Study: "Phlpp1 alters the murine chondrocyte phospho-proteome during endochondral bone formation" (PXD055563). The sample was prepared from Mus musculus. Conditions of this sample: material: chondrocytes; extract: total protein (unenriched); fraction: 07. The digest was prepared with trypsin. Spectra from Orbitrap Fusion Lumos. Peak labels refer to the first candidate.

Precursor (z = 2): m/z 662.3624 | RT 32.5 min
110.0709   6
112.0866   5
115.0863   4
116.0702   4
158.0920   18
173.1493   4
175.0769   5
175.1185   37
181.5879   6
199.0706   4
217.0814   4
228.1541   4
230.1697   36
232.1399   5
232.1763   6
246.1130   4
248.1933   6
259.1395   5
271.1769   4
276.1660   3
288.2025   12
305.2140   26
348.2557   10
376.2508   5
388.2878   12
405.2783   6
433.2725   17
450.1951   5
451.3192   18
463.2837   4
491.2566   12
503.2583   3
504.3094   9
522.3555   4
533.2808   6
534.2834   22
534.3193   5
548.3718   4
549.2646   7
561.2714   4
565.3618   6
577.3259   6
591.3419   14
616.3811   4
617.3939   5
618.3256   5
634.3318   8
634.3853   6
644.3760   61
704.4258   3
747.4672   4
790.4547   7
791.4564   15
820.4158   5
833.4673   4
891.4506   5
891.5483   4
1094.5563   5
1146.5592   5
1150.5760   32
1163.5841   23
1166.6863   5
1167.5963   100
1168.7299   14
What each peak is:
| m/z | ion |
|---|---|
| 175.1185 | y1 |
| 276.1660 | y2 |
| 491.2566 | y4 |
| 820.4158 | y7 |
| 891.4506 | y8 |
| 433.2725 | b1 |
| 504.3094 | b2 |
| 617.3939 | b3 |
| 704.4258 | b4 |
| 833.4673 | b5 |
| 158.0920 | y1-NH3 |
| 259.1395 | y2-NH3 |
| 405.2783 | a1 |
| 112.0866 | R-NH3 immonium |
| 305.2140 | intact tag |
Top candidate: [TMTpro]-QALSESQTR
Estimated confidence: firm
Modified residues: a TMTpro tag on the N-terminus
Theoretical neutral mass: 1322.7115 Da
Mass error: -0.9 ppm
Share of listed intensity explained: 23%